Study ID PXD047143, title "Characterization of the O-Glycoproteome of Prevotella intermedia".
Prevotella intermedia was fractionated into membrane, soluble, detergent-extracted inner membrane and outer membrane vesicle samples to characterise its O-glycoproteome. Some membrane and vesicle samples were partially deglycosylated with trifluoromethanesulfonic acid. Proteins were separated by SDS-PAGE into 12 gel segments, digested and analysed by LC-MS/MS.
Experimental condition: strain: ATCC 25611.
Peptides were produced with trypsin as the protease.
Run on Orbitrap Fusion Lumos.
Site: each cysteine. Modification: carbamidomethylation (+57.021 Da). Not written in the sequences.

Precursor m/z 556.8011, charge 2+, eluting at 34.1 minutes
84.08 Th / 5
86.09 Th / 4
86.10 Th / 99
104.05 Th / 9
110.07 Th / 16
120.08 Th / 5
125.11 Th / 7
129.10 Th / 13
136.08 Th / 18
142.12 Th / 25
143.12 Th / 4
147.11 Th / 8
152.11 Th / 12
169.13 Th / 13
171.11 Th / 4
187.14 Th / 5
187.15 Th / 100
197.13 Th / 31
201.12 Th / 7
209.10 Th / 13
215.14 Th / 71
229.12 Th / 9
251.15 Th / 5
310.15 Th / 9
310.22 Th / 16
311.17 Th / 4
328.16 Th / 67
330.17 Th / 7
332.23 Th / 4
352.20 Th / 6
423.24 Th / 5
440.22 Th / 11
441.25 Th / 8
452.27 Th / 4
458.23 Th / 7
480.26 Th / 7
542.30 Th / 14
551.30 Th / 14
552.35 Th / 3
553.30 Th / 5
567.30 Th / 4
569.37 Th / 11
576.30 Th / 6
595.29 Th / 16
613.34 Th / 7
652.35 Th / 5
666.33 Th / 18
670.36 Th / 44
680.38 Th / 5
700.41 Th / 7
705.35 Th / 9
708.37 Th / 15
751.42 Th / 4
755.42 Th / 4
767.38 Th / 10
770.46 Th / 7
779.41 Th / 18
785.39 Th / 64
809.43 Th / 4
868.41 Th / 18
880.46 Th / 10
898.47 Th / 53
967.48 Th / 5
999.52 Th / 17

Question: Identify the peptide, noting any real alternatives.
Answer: LTLDGATIHAT (0.99)

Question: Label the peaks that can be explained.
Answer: 187.15 (a2), 86.10 (L/I immonium), 215.14 (b2), 328.16 (y3), 785.39 (y8), 898.47 (y9), 670.36 (y7), 197.13 (b2-H2O), 999.52 (y10), 310.22 (b3-H2O), 110.07 (H immonium), 542.30 (y5), 209.10 (int. HA), 880.46 (y9-H2O), 767.38 (y8-H2O), 229.12 (int. LD), 310.15 (y3-H2O), 441.25 (y4), 201.12 (int. LD-CO), 330.17 (int. TLD), 613.34 (y6), 352.20 (int. TIH), 652.35 (y7-H2O), 423.24 (y4-H2O), 553.30 (b6-H2O), 251.15 (int. IH)

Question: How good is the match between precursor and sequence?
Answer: Since the calculated m/z is 556.8009, the error works out to +0.3 ppm.